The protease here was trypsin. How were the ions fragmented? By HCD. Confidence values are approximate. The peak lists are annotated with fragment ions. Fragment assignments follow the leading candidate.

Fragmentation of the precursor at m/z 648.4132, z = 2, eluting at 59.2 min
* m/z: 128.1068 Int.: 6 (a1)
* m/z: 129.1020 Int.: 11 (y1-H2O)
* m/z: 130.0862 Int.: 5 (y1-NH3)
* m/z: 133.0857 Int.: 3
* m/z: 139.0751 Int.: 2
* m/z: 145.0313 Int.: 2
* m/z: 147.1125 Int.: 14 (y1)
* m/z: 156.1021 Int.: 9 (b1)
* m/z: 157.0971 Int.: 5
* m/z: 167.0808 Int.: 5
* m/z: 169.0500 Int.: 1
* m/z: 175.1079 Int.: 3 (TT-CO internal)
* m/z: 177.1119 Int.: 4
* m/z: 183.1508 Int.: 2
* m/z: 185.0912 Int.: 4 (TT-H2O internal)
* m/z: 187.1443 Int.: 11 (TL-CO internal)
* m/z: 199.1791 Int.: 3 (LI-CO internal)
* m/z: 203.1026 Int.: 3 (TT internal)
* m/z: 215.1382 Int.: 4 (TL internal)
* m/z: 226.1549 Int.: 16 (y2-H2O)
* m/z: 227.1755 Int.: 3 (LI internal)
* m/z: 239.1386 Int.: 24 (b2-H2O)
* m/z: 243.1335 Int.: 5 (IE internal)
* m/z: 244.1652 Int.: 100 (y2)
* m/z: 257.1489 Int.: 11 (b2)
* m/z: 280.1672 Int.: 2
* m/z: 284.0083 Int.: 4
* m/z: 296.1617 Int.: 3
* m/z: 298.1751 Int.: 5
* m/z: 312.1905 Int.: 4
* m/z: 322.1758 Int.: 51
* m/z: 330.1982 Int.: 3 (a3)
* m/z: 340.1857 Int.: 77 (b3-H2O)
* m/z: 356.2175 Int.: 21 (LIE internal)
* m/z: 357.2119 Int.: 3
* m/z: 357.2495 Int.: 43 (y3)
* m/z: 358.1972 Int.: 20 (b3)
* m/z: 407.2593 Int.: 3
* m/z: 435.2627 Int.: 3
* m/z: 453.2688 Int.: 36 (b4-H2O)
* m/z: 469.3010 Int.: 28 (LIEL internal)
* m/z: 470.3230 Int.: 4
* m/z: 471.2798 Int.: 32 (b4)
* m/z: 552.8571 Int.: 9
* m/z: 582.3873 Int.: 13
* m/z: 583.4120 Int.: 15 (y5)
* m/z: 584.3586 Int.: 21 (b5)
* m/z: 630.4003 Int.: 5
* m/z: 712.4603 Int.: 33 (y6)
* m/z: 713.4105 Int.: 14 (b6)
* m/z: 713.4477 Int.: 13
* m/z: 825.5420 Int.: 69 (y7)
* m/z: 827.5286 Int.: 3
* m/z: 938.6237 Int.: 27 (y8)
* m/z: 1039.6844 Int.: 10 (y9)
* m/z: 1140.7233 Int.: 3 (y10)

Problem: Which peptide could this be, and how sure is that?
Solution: [+42.0106]-LTTLIELLLPK 0.99